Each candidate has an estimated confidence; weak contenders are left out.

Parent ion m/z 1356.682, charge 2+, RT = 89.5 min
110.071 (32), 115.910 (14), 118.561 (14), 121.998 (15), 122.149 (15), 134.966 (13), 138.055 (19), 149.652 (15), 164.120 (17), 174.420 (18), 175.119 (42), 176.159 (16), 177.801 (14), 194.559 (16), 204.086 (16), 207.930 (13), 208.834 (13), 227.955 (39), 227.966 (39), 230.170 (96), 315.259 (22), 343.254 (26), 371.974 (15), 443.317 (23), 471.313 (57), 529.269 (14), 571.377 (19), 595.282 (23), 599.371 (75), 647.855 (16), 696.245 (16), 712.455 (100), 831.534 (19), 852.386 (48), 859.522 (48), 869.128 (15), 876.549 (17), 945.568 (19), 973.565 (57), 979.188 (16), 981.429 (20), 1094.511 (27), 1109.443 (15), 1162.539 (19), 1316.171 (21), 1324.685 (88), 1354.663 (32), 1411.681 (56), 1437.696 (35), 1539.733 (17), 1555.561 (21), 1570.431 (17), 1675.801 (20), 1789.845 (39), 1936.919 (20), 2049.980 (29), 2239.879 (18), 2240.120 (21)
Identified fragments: 175.12 y1 | 595.28 y4 | 852.39 y6 | 981.43 y7 | 1094.51 y8 | 1354.66 y10 | 343.25 b1 | 471.31 b2 | 599.37 b3 | 712.46 b4 | 859.52 b5 | 973.57 b6 | 1437.70 y11-CH4SO | 1675.80 y13-CH4SO | 1789.85 y14-CH4SO | 1936.92 y15-CH4SO | 315.26 a1 | 443.32 a2 | 571.38 a3 | 831.53 a5 | 945.57 a6 | 1324.69 parent-CH4SO++ | 110.07 H immonium | 230.17 cleaved tag
First choice: (tmt)-LQQLFNHTM(ox)FILEQEEYQR
Certainty: 99%
Calculated mass: 2711.3580 Da
Share of listed intensity explained: 60%
Cleavages seen: 12 of 18
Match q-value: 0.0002
Stretches of unproven order: H7-M9, F10-I11, Q14-E15, E16-Q18

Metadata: Organism: Drosophila melanogaster. Conditions of this sample: material: embryos; time: 18-24 h after egg laying; extract: anti-HA immunoprecipitation; mixed conditions: BRWD3-HA IP and Oregon-R control IP, 3 replicates each. Cleaved with trypsin. The instrument was Orbitrap Fusion, and the fragmentation method was HCD.